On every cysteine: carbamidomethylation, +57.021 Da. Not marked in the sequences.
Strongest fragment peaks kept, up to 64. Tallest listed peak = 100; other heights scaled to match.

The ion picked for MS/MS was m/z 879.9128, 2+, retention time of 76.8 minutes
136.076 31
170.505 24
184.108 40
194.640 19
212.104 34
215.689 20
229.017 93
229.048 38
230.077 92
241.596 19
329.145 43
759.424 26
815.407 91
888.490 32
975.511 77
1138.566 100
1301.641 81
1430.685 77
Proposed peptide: NDVEYYSETQELLR (99%)
Modifications: none | Precursor error: +0.1 ppm | Explained intensity: 60% | Backbone bonds with an ion: 7 of 13 | Source protein: Ubiquitin carboxyl-terminal hydrolase CYLD (CYLD, Q9NQC7) | Position in protein: 628-641 | Order not shown by the fragments: N1-D2, T9-R14
Ion assignments: 759.424: y6+, 888.490: y7+, 975.511: y8+, 1138.566: y9+, 1301.641: y10+, 1430.685: y11+, 230.077: b2+, 329.145: b3+, 136.076: imm Y

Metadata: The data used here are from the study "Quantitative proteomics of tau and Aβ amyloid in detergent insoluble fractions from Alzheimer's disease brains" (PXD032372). The sample was prepared from Homo sapiens. Sample details: material: frontal cortex; clinical group: Alzheimer's disease. The digest was prepared with trypsin. The measurements used Orbitrap Eclipse as the mass spectrometer and HCD for fragmentation.